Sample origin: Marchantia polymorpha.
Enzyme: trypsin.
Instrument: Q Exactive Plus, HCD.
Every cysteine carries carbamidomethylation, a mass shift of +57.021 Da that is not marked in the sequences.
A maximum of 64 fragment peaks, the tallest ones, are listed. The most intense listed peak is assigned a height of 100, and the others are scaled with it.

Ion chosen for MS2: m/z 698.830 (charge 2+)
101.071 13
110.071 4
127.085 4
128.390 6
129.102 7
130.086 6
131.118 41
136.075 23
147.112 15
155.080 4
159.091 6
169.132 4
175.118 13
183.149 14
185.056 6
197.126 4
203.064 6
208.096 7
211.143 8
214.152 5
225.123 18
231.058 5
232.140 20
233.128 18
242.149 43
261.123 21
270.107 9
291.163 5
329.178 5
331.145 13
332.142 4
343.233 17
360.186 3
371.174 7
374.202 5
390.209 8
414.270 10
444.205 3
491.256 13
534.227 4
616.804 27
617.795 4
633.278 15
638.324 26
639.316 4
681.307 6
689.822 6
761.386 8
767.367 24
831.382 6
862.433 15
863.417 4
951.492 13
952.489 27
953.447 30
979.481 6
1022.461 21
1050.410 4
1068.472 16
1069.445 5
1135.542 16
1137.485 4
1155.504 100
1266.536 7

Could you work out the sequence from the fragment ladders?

The neutral mass is 1395.645 Da for the 2+ precursor at m/z 698.830.

y ions, from the C-terminus, starting at water plus a proton (19.018):
y1 175.118: +156.100 = R
y3 390.209: +215.091 = possibly N + T, or Q + S (order not shown)
y4 491.256: +101.047 = T
y5 638.324: +147.068 = F
y6 767.367: +129.043 = E
y7 953.447: +186.080 = W
y8 1068.472: +115.025 = D
y9 1155.504: +87.032 = S
Remaining mass between the last y ion and MH+: 241.15 = possibly L/I + Q (order not shown)

b series | from N-terminus | start H+ (1.007):
b2 242.149: +241.142 = possibly L/I + Q (order not shown)
b3 329.178: +87.029 = S
b4 444.205: +115.027 = D

These steps get as far as <241.142>SDWEFT<215.091>R, leaving the gaps open.

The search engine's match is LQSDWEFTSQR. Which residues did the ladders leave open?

Gap 241.142 -> LQ (241.143)
Gap 215.091 -> SQ (215.091)
Peptide mass: 1395.642 Da (calculated).

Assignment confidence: 99%
Assigned peaks: 101.07 = Imm-Q | 159.09 = Imm-W | 175.12 = y1 | 185.06 = int(SD-H2O) | 203.06 = int(SD) | 214.15 = a2 | 225.12 = b2-NH3 | 242.15 = b2 | 329.18 = b3 | 390.21 = y3 | 444.21 = b4 | 491.26 = y4 | 633.28 = y10-H2O^2 | 638.32 = y5 | 689.82 = p-H2O^2 | 767.37 = y6 | 953.45 = y7 | 1068.47 = y8 | 1137.49 = y9-H2O | 1155.50 = y9 | 1266.54 = y10-NH3